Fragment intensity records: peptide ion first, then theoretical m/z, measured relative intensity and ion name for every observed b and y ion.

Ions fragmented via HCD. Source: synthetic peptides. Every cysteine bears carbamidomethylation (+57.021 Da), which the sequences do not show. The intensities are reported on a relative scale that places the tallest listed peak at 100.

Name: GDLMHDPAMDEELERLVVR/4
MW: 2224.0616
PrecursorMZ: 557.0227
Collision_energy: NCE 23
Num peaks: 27
173.056 6 b2
175.119 2 y1
286.140 2 b3
383.663 6 b7²⁺
386.245 2 y6²⁺
419.182 30 b8²⁺
419.898 6 y10³⁺
442.787 7 y7²⁺
463.578 18 y11³⁺
484.702 9 b9²⁺
507.309 16 y8²⁺
519.608 7 y13³⁺
542.215 6 b10²⁺
571.830 29 y9²⁺
603.637 6 y15³⁺
606.737 1 b11²⁺
629.344 100 y10²⁺
647.317 19 y16³⁺
669.266 8 b6
685.012 28 y17³⁺
694.864 89 y11²⁺
730.382 4 y12²⁺
766.319 1 b7
778.909 7 y13²⁺
836.422 3 y14²⁺
837.356 29 b8
968.396 3 b9

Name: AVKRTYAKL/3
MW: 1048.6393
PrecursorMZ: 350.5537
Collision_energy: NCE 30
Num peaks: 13
132.102 46 y1
171.113 21 b2
228.158 3 b4²⁺
260.197 29 y2
331.234 9 y3
360.214 9 b6²⁺
376.227 8 y6²⁺
440.274 100 y7²⁺
459.780 14 b8²⁺
489.808 44 y8²⁺
719.420 55 b6
751.446 6 y6
790.457 27 b7

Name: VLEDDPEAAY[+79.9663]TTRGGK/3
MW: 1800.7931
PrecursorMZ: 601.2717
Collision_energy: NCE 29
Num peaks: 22
147.113 2 y1
204.134 1 y2
213.160 26 b2
261.156 4 y3
342.202 2 b3
417.257 1 y4
467.213 3 y8²⁺
502.732 7 y9²⁺
518.305 3 y5
567.253 1 y10²⁺
572.256 2 b5
615.779 100 y11²⁺
619.352 8 y6
673.293 25 y12²⁺
730.806 35 y13²⁺
795.328 62 y14²⁺
851.870 37 y15²⁺
862.382 12 y7
933.419 14 y8
1004.456 12 y9
1133.499 3 y10
1230.551 6 y11

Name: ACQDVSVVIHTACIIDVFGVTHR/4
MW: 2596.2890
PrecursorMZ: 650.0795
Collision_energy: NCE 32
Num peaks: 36
175.119 26 y1
207.116 4 y3²⁺
232.075 59 b2
285.161 11 y5²⁺
312.178 7 y2
358.696 26 y6²⁺
360.134 4 b3
408.230 11 y7²⁺
413.226 30 y3
465.743 7 y8²⁺
475.161 11 b4
512.294 15 y4
522.285 7 y9²⁺
569.315 100 y5
574.229 7 b5
605.798 11 b11²⁺
613.330 7 y16³⁺
658.843 4 y11²⁺
675.363 7 y18³⁺
694.361 4 y12²⁺
716.384 100 y6
721.332 11 b13²⁺
744.885 4 y13²⁺
746.728 4 y20³⁺
789.414 4 y21³⁺
813.414 19 y14²⁺
815.452 26 y7
869.956 11 y15²⁺
919.491 11 y16²⁺
930.479 59 y8
1012.541 15 y18²⁺
1043.563 19 y9
1062.075 7 y19²⁺
1210.589 7 b11
1316.678 4 y11
1387.715 4 y12

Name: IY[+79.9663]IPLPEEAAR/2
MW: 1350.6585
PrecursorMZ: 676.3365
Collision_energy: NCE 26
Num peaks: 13
317.193 1 y3
357.121 61 b2
441.738 3 y8²⁺
446.236 1 y4
470.205 60 b3
498.280 10 y9²⁺
567.258 4 b4
672.331 35 y6
680.342 10 b5
785.415 4 y7
882.468 100 y8
995.552 15 y9
1238.582 3 y10

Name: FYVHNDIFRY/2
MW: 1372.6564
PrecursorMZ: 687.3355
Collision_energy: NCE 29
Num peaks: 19
182.081 1 y1
311.139 52 b2
338.182 4 y2
410.207 4 b3
482.735 100 y7²⁺
485.251 7 y3
532.270 47 y8²⁺
547.266 8 b4
596.799 9 b9²⁺
598.335 15 y4
613.801 18 y9²⁺
661.309 2 b5
713.362 14 y5
776.336 4 b6
827.405 45 y6
889.420 2 b7
964.464 43 y7
1063.532 20 y8
1226.595 1 y9

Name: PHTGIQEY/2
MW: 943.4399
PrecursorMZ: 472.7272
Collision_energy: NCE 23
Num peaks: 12
182.081 93 y1
235.119 14 b2
311.124 24 y2
317.669 26 b6²⁺
336.167 4 b3
382.190 61 b7²⁺
393.188 6 b4
439.182 14 y3
506.272 52 b5
634.331 88 b6
710.336 3 y6
763.373 100 b7

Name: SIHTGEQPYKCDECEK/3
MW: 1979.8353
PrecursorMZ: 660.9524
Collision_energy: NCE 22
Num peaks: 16
201.123 6 b2
338.182 27 b3
439.230 12 b4
565.229 3 y4
614.752 12 y9²⁺
625.294 9 b6
651.301 3 b11²⁺
678.782 12 y10²⁺
708.814 12 b12²⁺
743.303 6 y11²⁺
753.353 9 b7
771.814 45 y12²⁺
822.337 100 y13²⁺
840.286 6 y6
890.867 61 y14²⁺
917.872 9 b15²⁺